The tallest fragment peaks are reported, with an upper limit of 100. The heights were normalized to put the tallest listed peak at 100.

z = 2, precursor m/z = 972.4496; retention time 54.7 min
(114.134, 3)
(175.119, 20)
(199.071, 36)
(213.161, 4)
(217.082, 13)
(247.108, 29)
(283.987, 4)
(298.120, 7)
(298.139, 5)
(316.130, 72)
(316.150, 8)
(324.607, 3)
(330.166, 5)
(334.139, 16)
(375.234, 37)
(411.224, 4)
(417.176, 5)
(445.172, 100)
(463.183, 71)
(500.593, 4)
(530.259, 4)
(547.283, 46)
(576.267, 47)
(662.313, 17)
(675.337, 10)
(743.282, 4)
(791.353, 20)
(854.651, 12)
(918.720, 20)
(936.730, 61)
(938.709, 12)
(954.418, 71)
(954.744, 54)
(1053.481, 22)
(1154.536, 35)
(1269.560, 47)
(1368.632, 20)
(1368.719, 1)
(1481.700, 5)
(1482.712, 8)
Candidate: (+27.99)-FASEIVDTVYEDGDSIR (0.90)
Modified residues: formylation on the N-terminus | Calculated mass: 1942.8796 Da | Precursor mass error: +2.6 ppm | Explained intensity: 80% | Bond coverage: 13 of 16 | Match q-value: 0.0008 | From protein: Collagen alpha-3(VI) chain (Col6a3, E9PWQ3) | Protein positions: 1658-1674 | Taxon: Mus musculus | Neutral mass: 1942.885 Da | Stretches of unproven order: F1-A2, G13-D14, S15-I16
Fragment ions:
175.119 y1
375.234 y3
547.283 y5
662.313 y6
791.353 y7
954.418 y8
1053.481 y9
1154.536 y10
1269.560 y11
1368.632 y12
1481.700 y13
247.108 b2
334.139 b3
463.183 b4
576.267 b5
675.337 b6
530.259 y5-NH3
316.130 b3-H2O
445.172 b4-H2O
199.071 internal-SE-H2O
213.161 internal-IV
217.082 internal-SE
298.139 internal-VDT-H2O
316.150 internal-VDT
330.166 internal-SEI
1482.712 y13 iso1

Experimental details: The biological material was derived from Mus musculus. Atlas of the normal mouse pancreas matrisome, built to inform a synthetic 3D matrix for pancreatic ductal adenocarcinoma organoids. Extracellular matrix proteins from normal pancreata of 10 C57BL/6 mice were profiled by label-free LC-MS/MS. ECM proteins solubilised in urea/SDS, reduced (TCEP), alkylated (MMTS), deglycosylated (PNGaseF), S-Trap trypsin digestion, C18 desalting; nano-LC C18 70 min gradient, Q Exactive HF-X data-dependent MS2, label-free quantification, repeated injections. Peptides were produced with trypsin as the protease. Analysis was carried out on Q Exactive HF-X.